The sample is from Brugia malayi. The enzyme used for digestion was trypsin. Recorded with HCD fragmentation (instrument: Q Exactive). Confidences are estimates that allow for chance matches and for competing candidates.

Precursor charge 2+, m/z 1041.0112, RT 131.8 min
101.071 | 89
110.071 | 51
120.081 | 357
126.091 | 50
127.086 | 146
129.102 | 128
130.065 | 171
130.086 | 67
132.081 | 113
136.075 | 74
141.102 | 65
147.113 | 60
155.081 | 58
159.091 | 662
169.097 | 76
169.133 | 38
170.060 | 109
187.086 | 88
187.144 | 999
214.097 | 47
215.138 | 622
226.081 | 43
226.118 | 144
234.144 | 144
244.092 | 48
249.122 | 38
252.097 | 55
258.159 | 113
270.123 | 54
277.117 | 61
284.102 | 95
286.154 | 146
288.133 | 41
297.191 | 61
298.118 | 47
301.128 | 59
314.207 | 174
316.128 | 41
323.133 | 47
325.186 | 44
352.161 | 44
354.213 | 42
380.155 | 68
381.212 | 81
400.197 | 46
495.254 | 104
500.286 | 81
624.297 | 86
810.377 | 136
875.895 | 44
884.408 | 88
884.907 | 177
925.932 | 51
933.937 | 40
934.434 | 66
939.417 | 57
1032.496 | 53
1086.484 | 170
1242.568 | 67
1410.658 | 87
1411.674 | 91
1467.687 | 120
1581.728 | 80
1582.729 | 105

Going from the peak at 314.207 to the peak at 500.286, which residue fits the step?
Delta = 186.079; match: tryptophan (W) (residue mass 186.079).

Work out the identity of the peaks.
| m/z | ion |
|---|---|
| 147.113 | y1 |
| 234.144 | y2 |
| 381.212 | y3 |
| 495.254 | y4 |
| 624.297 | y5 |
| 810.377 | y6 |
| 939.417 | y7 |
| 1086.484 | y8 |
| 1242.568 | y10 |
| 1410.658 | y12 |
| 1467.687 | y13 |
| 1581.728 | y14 |
| 884.408 | y15 2+ |
| 933.937 | y16 2+ |
| 215.138 | b2 |
| 314.207 | b3 |
| 500.286 | b4 |
| 129.102 | y1-H2O |
| 130.086 | y1-NH3 |
| 875.895 | y15-NH3 2+ |
| 187.144 | a2 |
| 1032.496 | precursor-NH3 2+ |
| 127.086 | int(GP-CO) |
| 141.102 | int(PA-CO) |
| 155.081 | int(GP) |
| 169.097 | int(PA) |
| 226.081 | int(EN-H2O) |
| 226.118 | int(GPA) |
| 244.092 | int(EN) |
| 249.122 | int(FE-CO) |
| 258.159 | int(VW-CO) |
| 277.117 | int(FE) |
| 286.154 | int(VW) |
| 288.133 | int(EW-CO) |
| 298.118 | int(EW-H2O) |
| 301.128 | int(WN) |
| 316.128 | int(EW) |
| 325.186 | int(PAGV) |
| 400.197 | int(VWN) |
| 120.081 | imm F |
| 159.091 | imm W |
| 884.907 | y15 2+ M+1 |
| 934.434 | y16 2+ M+1 |
| 1582.729 | y14 M+1 |

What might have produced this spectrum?
TIVWNGPAGVFEWENFSK
Confidence: very strong
Runners-up: none in contention